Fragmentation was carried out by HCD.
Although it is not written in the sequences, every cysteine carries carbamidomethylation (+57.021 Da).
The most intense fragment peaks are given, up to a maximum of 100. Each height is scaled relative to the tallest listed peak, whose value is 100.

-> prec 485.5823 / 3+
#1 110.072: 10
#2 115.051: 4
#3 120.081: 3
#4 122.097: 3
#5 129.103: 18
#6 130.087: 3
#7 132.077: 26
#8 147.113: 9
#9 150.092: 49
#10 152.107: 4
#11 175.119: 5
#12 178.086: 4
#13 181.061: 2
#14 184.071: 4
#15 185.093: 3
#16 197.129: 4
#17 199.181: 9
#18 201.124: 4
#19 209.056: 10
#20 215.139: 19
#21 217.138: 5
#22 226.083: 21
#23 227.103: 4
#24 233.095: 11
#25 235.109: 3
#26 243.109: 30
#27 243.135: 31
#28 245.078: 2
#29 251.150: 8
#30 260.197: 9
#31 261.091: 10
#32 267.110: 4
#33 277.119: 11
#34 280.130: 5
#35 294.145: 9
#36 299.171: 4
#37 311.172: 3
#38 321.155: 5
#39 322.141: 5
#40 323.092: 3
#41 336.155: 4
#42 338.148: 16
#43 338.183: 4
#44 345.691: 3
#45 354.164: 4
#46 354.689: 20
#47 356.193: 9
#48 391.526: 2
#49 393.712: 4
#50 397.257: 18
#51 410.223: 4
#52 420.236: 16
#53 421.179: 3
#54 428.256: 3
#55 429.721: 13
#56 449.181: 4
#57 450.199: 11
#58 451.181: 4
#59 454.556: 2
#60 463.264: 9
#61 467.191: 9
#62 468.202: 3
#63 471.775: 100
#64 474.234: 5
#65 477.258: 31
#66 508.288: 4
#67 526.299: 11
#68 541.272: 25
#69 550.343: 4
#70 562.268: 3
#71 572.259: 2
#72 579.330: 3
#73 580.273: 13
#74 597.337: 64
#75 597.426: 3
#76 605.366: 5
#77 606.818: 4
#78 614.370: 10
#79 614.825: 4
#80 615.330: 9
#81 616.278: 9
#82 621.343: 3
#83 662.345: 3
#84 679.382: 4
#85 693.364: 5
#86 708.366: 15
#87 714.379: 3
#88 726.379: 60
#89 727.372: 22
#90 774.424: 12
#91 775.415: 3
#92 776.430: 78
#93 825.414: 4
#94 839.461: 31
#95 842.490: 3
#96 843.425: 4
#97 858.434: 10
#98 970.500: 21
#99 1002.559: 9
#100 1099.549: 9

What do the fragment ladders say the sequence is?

A precursor at m/z 485.5823 with charge 3+ means a neutral mass of 1453.725 Da.

Series: y; read from: C-terminus; start: water plus a proton (19.018):
y1 147.113: +128.095 = K
y2 260.197: +113.084 = L/I
y3 397.257: +137.060 = H
y4 526.299: +129.042 = E
y5 597.337: +71.038 = A
y6 726.379: +129.042 = E
y7 839.461: +113.082 = L/I
y8 970.500: +131.039 = M
y9 1099.549: +129.049 = E
Taking the last y ion from MH+ leaves 355.18 = a gap, not read here

b ladder, starting at 1.007 for a proton, read from the N-terminus:
b2 243.109: +242.102 = tentatively N + Q, order unknown
b3 356.193: +113.084 = L/I
b5 616.278: +260.085 = tentatively E + M, order unknown

What the steps support is (242.102 Da)LEMLEAEHLK; they leave the rest open. Read L as L or I.

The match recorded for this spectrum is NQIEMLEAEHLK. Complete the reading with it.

242.102 Da is NQ, whose residues add up to 242.102.
Whole peptide: calculated 1453.724 Da, measured 1453.725.

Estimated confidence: 99%
Peaks accounted for: y1 (147.113), y2 (260.197), y3 (397.257), y4 (526.299), y5 (597.337), y5(2+) (299.171), y6 (726.379), y7 (839.461), y7(2+) (420.236), y8 (970.500), y9 (1099.549), y10(2+) (606.818), b2 (243.109), b3 (356.193), b5 (616.278), y1-H2O (129.103), y1-NH3 (130.087), y4-H2O (508.288), y5-H2O (579.330), y6-H2O (708.366), y6-H2O(2+) (354.689), y9-H2O(2+) (541.272), b2-NH3 (226.083), b3-H2O (338.183), AEH internal (338.148), EAEH internal (467.191), imm. H (110.072)